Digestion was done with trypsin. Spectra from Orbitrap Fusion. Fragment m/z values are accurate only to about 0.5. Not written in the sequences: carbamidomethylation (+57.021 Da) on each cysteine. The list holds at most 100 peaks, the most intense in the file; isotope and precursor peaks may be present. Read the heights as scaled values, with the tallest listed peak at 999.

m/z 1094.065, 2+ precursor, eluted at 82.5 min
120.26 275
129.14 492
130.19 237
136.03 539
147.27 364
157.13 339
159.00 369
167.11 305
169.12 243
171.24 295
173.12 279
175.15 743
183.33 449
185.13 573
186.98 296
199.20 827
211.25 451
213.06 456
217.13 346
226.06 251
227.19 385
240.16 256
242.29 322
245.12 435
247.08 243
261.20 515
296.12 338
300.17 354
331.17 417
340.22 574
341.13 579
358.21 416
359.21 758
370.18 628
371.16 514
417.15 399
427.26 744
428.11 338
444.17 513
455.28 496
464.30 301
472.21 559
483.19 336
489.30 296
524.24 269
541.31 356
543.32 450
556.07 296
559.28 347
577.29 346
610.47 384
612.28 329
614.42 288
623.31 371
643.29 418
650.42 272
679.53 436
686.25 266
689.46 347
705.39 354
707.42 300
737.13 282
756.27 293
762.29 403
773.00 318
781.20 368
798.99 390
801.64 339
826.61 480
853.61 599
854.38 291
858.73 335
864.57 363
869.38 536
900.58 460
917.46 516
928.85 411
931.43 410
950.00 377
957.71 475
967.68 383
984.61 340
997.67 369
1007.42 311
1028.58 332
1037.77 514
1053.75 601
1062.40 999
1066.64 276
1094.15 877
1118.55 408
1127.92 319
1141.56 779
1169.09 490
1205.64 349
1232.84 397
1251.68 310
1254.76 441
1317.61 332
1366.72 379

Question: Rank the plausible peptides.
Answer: IPFNPSGGVLSSNPIGASGM(ox)IR
Confidence: near certain

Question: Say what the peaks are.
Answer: 120.26 is imm. F, 175.15 is y(1), 211.25 is b(2), 340.22 is b(3)-H2O, 358.21 is b(3), 417.15 is y(3)-H2O, 472.21 is b(4), 650.42 is y(6), 707.42 is y(7), 869.38 is b(9), 917.46 is y(9), 1037.77 is y(21)++, 1118.55 is y(11), 1205.64 is y(12)

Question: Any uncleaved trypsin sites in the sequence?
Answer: Zero missed sites.

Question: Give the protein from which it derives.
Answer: Acetyl-CoA acetyltransferase (MSMEG_5923, A0R4R1), residues 322 to 343.